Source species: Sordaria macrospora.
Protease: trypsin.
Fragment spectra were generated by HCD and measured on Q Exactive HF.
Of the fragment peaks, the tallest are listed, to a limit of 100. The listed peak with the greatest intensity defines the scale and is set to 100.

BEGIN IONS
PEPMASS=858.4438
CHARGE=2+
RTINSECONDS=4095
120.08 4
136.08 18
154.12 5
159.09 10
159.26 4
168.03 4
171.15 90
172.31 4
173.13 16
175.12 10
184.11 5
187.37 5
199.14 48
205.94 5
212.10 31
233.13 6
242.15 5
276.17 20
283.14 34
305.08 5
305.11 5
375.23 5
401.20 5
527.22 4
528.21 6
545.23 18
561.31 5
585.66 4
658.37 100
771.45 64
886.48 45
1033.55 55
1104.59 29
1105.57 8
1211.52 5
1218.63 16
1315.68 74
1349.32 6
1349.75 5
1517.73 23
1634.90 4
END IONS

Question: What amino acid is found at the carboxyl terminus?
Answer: Arginine, R.

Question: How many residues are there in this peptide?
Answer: Its length is 15 residues.

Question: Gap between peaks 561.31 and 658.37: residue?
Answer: The gap amounts to 97.06; the matching residue is proline (P) at residue mass 97.05.

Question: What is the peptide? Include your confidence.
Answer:
#1 VVSDPNAFDIPWVTR (prob. 0.99)

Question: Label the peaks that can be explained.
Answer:
120.08  immonium F
159.09  immonium W
171.15  a2
175.12  y1
184.11  int(PN-CO)
199.14  b2
212.10  int(PN)
276.17  y2
283.14  int(PNA)
401.20  b4
545.23  int(PNAFD)
561.31  y4
658.37  y5
771.45  y6
886.48  y7
1033.55  y8
1104.59  y9
1218.63  y10
1315.68  y11
1517.73  y13

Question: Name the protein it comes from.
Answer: Protein arginine N-methyltransferase (SMACR_02353, A0A8S8ZTB2), residues 590 to 604.

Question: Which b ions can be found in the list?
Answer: b2 and b4.